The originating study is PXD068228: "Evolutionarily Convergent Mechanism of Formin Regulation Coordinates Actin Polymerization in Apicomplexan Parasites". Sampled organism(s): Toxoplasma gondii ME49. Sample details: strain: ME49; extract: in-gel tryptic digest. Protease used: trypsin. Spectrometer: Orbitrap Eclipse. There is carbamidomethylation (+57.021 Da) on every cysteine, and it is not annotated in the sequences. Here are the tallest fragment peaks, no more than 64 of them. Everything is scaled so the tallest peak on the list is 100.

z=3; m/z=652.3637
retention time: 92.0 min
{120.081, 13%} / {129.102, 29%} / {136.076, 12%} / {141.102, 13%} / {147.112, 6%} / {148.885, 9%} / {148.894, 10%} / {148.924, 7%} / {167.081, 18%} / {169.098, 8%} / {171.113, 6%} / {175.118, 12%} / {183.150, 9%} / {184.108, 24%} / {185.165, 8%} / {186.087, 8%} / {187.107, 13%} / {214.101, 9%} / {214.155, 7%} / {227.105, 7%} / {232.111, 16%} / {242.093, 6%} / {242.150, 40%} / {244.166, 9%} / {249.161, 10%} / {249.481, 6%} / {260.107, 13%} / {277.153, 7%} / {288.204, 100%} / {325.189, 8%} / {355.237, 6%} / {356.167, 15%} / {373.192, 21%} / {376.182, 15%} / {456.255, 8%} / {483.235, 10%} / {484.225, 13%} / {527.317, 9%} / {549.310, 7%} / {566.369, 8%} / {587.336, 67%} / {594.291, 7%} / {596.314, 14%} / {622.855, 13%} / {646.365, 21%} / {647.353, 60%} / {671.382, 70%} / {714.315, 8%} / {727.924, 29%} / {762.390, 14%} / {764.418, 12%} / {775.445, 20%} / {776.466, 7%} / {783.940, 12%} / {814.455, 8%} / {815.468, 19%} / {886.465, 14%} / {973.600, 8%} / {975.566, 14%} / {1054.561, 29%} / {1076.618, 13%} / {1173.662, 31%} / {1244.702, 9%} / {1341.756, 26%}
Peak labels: 288.204 = y2; 671.382 = y12(2+); 587.336 = y10(2+); 647.353 = y5; 242.150 = int LQ; 1173.662 = y10; 727.924 = y13(2+); 1341.756 = y12; 373.192 = b3; 646.365 = p-18(3+); 775.445 = y6; 232.111 = a2; 356.167 = b3-17; 975.566 = y8; 484.225 = b4-17; 622.855 = y11(2+); 1076.618 = y9; 141.102 = int PA-28; 120.081 = imm F; 260.107 = b2; 764.418 = b7-18; 175.118 = y1; 483.235 = b4-18; 1244.702 = y11; 527.317 = int PTSLK; 169.098 = int PA; 214.155 = int LQ-28; 242.093 = b2-18; 355.237 = int LQL
Candidate peptides:
  QMLQLPAPTSLKPFDLR (0.99)
Elemental formula: C89H147N23O24S; Calculated mass: 1954.0710 Da; Error: -0.9 ppm; Bonds covered: 12 of 16; Protein match: Uncharacterized protein (TGME49_314480, S8ER74); Observed mass: 1954.069 Da